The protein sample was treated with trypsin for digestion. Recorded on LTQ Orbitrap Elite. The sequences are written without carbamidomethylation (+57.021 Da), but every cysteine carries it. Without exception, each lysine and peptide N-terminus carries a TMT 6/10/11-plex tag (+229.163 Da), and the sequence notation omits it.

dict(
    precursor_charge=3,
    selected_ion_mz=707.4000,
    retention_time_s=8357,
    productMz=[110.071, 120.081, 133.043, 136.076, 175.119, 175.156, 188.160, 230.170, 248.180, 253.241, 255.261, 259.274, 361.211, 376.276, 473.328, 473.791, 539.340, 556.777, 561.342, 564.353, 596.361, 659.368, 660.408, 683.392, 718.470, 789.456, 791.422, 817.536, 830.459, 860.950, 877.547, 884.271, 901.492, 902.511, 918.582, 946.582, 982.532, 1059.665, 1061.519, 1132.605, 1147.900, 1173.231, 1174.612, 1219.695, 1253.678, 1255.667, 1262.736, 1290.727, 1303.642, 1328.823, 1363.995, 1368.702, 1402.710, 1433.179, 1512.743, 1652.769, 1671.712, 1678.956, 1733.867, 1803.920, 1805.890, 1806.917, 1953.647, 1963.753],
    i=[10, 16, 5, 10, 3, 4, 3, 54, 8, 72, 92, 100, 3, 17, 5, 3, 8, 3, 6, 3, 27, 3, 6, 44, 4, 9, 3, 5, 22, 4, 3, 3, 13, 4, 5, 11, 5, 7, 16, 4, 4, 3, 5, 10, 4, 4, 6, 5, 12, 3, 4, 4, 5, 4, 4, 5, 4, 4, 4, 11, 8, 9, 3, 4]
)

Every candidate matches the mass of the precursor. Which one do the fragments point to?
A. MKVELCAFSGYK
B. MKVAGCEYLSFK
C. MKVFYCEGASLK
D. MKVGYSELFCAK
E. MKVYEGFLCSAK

A: MKVELCAFSGYK. The counts of b and y ions that match are 19 for A, 6 for B, 6 for C, 7 for D and 6 for E.

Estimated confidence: 99%
Matched peaks: 120.081 [imm F], 133.043 [imm C(cam)], 136.076 [imm Y], 230.170 [cleaved tag], 361.211 [b1], 376.276 [y1], 473.791 [b4^2], 539.340 [y2], 596.361 [y3], 683.392 [y4], 718.470 [b2], 791.422 [b10^2], 817.536 [b3], 830.459 [y5], 901.492 [y6], 918.582 [a4], 946.582 [b4], 1059.665 [b5], 1061.519 [y7], 1174.612 [y8], 1219.695 [b6], 1262.736 [a7], 1290.727 [b7], 1303.642 [y9], 1402.710 [y10]